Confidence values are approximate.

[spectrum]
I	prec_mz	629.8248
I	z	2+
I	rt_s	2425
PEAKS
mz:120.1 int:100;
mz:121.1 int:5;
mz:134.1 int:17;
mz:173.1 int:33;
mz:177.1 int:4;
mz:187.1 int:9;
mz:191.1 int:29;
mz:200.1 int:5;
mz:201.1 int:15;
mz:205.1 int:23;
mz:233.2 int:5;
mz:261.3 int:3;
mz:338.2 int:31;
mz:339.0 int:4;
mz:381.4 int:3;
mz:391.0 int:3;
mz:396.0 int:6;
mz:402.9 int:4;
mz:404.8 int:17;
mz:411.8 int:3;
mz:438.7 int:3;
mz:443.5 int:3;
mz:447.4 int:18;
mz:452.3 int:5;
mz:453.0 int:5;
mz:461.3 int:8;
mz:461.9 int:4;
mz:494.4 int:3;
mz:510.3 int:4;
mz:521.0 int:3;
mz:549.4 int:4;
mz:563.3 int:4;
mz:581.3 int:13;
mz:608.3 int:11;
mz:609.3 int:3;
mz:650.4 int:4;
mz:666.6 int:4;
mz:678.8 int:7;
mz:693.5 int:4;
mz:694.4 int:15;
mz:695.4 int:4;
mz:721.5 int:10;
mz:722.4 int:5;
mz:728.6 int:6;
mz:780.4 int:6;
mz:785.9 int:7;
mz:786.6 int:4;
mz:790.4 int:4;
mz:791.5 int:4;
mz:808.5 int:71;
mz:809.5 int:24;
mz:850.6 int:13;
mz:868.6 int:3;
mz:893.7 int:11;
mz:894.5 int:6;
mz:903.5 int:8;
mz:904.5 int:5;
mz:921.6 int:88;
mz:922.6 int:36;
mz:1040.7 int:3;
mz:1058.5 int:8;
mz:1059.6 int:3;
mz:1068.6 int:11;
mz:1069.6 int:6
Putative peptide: TVATHALNIFGD 99%
Calculated monoisotopic mass: 1257.6354 Da
Intensity explained: 69%
Bonds covered: 9 of 11
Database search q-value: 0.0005
Protein match: Pyruvate:ferredoxin oxidoreductase (Ccel_0016, B8I3S7)
Residues: 115-126
Precursor neutral mass: 1257.635 Da
Stretches of unproven order: T1-V2, T4-H5
Labelled peaks: immonium F (120.1); y1 (134.1); a2 (173.1); y2 (191.1); b2 (201.1); y3 (338.2); b8²⁺ (404.8); y9²⁺ (494.4); b5 (510.3); b6-H2O (563.3); b6 (581.3); b7 (694.4); b7 13C (695.4); a8 (780.4); b8-H2O (790.4); b8 (808.5); b8 13C (809.5); b9-H2O (903.5); b9 (921.6); b9 13C (922.6); y10 (1058.5); y10 13C (1059.6); b10 (1068.6); b10 13C (1069.6)

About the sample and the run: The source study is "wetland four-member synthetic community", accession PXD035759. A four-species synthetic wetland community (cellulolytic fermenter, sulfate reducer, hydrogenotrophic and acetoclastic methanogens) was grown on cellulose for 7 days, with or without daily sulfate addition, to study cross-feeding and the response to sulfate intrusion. Sample conditions: organism: Ruminiclostridium cellulolyticum + Desulfovibrio vulgaris + Methanospirillum hungatei + Methanosaeta concilii; strain: H10 + Hildenborough + JF-1 + GP6; material: cells (quad-culture cell pellet); medium: modified VM medium with 10 g/L cellulose. Proteins were subjected to digestion with trypsin. Fragment spectra were generated by HCD and measured on LTQ Orbitrap Elite. Fragment tolerance: 0.5 m/z.